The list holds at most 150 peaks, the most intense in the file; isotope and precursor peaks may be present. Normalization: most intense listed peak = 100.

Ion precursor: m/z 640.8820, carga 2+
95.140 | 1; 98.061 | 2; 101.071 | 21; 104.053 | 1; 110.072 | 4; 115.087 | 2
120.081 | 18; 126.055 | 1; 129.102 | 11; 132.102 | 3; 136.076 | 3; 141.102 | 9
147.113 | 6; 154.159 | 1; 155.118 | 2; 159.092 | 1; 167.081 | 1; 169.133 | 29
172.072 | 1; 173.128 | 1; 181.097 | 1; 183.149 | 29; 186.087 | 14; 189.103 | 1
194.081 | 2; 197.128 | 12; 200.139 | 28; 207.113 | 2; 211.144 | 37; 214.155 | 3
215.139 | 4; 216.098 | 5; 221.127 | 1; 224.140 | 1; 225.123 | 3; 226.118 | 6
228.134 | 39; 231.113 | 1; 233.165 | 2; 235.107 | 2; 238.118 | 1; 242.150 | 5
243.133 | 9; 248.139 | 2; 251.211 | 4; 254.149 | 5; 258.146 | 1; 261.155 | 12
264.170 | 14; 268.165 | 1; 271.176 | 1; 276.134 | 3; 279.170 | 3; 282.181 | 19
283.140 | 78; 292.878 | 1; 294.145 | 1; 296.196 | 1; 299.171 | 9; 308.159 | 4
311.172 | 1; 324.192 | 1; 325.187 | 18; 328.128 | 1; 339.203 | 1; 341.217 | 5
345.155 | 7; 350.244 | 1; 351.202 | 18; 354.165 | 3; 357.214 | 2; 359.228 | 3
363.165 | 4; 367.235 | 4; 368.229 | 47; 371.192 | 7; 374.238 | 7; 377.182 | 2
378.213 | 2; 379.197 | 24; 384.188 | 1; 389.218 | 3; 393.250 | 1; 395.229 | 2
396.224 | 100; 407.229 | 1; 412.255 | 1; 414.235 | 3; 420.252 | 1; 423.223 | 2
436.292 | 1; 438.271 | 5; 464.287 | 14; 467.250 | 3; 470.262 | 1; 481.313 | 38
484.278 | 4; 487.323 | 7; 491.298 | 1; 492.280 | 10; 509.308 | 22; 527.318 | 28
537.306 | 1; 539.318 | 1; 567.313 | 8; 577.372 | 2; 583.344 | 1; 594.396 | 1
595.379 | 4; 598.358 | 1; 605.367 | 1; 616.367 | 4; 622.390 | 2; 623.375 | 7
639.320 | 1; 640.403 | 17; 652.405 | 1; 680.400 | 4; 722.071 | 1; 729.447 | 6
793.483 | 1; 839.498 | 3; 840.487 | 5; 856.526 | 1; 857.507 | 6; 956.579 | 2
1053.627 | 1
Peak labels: {"147.113": "y1", "261.155": "y2", "374.238": "y3", "487.323": "y4", "616.367": "y5", "729.447": "y6", "857.507": "y7", "956.579": "y8", "1053.627": "y9", "527.318": "y9^2", "228.134": "b2", "325.187": "b3", "129.102": "y1-H2O", "357.214": "y3-NH3", "598.358": "y5-H2O", "839.498": "y7-H2O", "840.487": "y7-NH3", "420.252": "y7-H2O^2", "308.159": "b3-NH3", "407.229": "b4-NH3", "200.139": "a2", "101.071": "imm(Q)"}
Likeliest peptide: LNPVQLELLNK
ID confidence: 99%
Modified residues: none
Precursor error: -0.4 ppm
Bonds covered: 9 of 10
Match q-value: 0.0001
Species: Saccharomyces cerevisiae
Order not shown by the fragments: L1-N2

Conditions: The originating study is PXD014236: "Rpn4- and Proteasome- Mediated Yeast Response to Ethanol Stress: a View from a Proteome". Sample species: Saccharomyces cerevisiae. Baker's yeast strains (wild type, RPN4 deletion, and reduced-proteasome PRE1 promoter mutant) were exposed briefly to ethanol. The proteomes were compared to see how the ubiquitin-proteasome system and Rpn4 shape the ethanol stress response. Cells lysed by sonication in ProteaseMAX, reduced, alkylated, trypsin digested, desalted on Oasis HLB. Nano LC C18 (120 min gradient) on Q Exactive HF, DDA top 15. Conditions of this sample: medium: YPD. Proteolysis: trypsin. Instrument for these spectra: Q Exactive HF.